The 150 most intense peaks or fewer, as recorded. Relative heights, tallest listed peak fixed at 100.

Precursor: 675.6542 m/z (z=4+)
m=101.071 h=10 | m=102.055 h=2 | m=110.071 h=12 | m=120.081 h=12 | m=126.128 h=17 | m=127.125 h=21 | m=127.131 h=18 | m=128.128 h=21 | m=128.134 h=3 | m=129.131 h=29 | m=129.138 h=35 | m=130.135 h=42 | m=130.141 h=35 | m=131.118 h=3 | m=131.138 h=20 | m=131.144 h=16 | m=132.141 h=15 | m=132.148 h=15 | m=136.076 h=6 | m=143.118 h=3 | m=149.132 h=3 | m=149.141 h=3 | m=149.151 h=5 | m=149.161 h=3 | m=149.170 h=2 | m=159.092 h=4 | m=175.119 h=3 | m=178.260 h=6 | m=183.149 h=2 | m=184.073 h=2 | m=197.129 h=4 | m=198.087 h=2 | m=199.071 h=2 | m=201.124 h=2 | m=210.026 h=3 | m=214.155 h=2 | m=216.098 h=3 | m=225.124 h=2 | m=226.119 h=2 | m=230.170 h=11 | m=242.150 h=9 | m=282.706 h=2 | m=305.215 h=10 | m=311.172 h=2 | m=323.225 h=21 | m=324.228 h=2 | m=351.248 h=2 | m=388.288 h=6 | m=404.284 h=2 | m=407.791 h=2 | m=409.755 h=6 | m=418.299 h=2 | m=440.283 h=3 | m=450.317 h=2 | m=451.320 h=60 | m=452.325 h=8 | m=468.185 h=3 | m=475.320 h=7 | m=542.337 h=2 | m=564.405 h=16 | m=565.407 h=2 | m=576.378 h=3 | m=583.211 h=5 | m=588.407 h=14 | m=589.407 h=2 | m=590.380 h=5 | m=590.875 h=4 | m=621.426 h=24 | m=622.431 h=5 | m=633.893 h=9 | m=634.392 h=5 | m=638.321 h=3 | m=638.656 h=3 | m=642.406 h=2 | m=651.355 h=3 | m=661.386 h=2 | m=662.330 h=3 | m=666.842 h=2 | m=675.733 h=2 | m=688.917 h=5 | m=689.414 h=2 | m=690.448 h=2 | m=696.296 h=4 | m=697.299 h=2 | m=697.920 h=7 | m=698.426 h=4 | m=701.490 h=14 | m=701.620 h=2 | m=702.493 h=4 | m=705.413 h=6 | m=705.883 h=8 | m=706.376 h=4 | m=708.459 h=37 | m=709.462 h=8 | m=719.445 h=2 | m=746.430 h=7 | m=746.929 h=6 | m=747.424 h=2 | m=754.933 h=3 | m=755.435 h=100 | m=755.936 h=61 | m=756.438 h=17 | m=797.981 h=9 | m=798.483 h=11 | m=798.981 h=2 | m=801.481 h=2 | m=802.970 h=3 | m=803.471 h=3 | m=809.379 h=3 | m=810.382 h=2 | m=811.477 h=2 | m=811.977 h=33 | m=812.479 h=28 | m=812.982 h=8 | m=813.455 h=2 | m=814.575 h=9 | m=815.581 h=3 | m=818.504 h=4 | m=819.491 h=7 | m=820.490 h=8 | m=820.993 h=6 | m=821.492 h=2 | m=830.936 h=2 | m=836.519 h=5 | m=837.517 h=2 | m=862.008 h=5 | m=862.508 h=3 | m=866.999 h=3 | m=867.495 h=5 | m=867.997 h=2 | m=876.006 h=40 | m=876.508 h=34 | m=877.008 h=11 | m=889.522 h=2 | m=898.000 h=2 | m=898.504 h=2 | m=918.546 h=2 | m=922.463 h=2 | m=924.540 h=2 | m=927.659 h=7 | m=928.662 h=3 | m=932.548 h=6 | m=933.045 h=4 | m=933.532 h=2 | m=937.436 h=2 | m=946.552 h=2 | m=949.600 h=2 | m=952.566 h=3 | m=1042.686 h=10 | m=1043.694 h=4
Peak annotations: y1 +K(+304.21) at 451.32, y2 +L at 564.41, y2++ at 282.71, y3 +G at 621.43, y4 +S at 708.46, y5 +Q at 836.52, y6 +L at 949.60, b2 +(+304.21)-GL at 475.32, b3 +I at 588.41, b4 +L at 701.49, b5 +L at 814.58, b6 +I at 927.66, b7 +D at 1042.69, b8++ +H at 590.38, b9++ +S at 633.89, b10++ +Q at 697.92, b11++ +D at 755.44, b12++ +I at 811.98, b13++ +Q at 876.01, b14++ +L at 932.55, y4-H2O at 690.45, y5-H2O at 818.50, y5-NH3 at 819.49, y5-H2O++ at 409.76, b10-H2O++ at 688.92, b11-H2O++ at 746.43, b12-H2O++ at 802.97, b13-H2O++ at 867.00, b13-NH3++ at 867.50, internal SQ-H2O at 198.09, internal IQ-CO at 214.16, internal SQ at 216.10, internal IQ at 242.15, internal DHSQ at 468.19, imm Q at 101.07, imm H at 110.07, cleaved tag at 305.22, tag reporter at 126.13, tag reporter at 127.13, tag reporter at 127.13, tag reporter at 128.13, tag reporter at 128.13, tag reporter at 129.13, tag reporter at 129.14, tag reporter at 130.14, tag reporter at 130.14, tag reporter at 131.14, tag reporter at 131.14, tag reporter at 132.14, tag reporter at 132.15, y1 13C at 452.33, y2 13C at 565.41, b3 13C at 589.41, y3 13C at 622.43, b9++ 13C at 634.39, b10-H2O++ 13C at 689.41, b10++ 13C at 698.43, b4 13C at 702.49, y4 13C at 709.46, b11-H2O++ 13C at 746.93, b11-H2O++ 13C2 at 747.42, b11++ 13C at 755.94, b11++ 13C2 at 756.44, b12-H2O++ 13C at 803.47, b12++ 13C at 812.48, b12++ 13C2 at 812.98, b5 13C at 815.58, y5 13C at 837.52, b13-NH3++ 13C at 868.00, b13++ 13C at 876.51, b13++ 13C2 at 877.01, b6 13C at 928.66, b14++ 13C at 933.05, b7 13C at 1043.69
Top candidate: (+304.21)-GLILLIDHSQDIQLQSGLK(+304.21)
Confidence in the match: almost certain
Modifications: a TMTpro tag on the N-terminus and a TMTpro tag on K19; Molecular formula: C109[13C]14H209N27[15N]4O35; Calculated monoisotopic mass: 2698.5878 Da; Mass error: -0.1 ppm; Backbone bonds with an ion: 17 of 18; Organism: Mus musculus; Stretches of unproven order: G1-L2

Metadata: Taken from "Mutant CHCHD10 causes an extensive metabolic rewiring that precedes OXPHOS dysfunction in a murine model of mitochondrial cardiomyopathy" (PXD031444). The specimen is from Mus musculus. Experimental condition: material: heart. enzyme=trypsin. The instrument in this experiment was Orbitrap Fusion Lumos; ions were fragmented by HCD.